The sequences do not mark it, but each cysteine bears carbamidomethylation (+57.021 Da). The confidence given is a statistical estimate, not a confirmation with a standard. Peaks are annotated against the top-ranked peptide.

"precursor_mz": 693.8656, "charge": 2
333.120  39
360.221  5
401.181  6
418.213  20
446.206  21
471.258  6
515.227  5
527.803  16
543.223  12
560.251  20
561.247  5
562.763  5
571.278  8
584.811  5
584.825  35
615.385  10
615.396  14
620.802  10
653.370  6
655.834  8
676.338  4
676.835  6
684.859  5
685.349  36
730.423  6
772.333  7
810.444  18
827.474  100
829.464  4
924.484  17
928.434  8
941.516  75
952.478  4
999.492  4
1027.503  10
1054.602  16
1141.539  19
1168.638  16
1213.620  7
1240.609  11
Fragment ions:
y3 360.22
y5 615.40
y6 730.42
y7 827.47
y8 941.52
y8++ 471.26
y9 1054.60
y9++ 527.80
y10 1168.64
y10++ 584.83
b3 333.12
b4 446.21
b5 560.25
b7 772.33
b8 928.43
b9 1027.50
b10 1141.54
b10++ 571.28
b11 1240.61
b11++ 620.80
y7-NH3 810.44
y8-NH3 924.48
b5-NH3 543.22
b10-NH3++ 562.76
a4 418.21
precursor-H2O++ 684.86
precursor-NH3++ 685.35
Leading candidate: SMNINPDRVNVK
Match confidence: confident, 99%
Monoisotopic mass: 1385.7085 Da; Mass error: +5.8 ppm; Intensity explained: 88%; Backbone bonds with an ion: 10 of 11; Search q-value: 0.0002; Protein: 3-ketoacyl-CoA thiolase (NEF87_001314, A0ABY6HRC0); Observed mass: 1385.717 Da

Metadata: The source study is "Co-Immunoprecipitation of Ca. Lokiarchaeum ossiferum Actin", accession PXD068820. The sample material stems from Candidatus Lokiarchaeum ossiferum. The study asks which proteins interact with the archaeal actin homologue (Lokiactin) in the Asgard archaeon Candidatus Lokiarchaeum ossiferum, as part of work on actin-dependent protrusion dynamics and crawling motility. Formaldehyde-crosslinked enrichment cultures were lysed, and Lokiactin complexes were immunoprecipitated with an anti-Lokiactin antibody, with IgG beads as the negative control, in replicate pull-downs. Recorded for this sample: material: formaldehyde-crosslinked cell lysate; treatment: anti-Lokiactin antibody pull-down; extract: immunoprecipitation, on-bead digest. Proteolysis was carried out with trypsin. Acquisition instrument: timsTOF HT.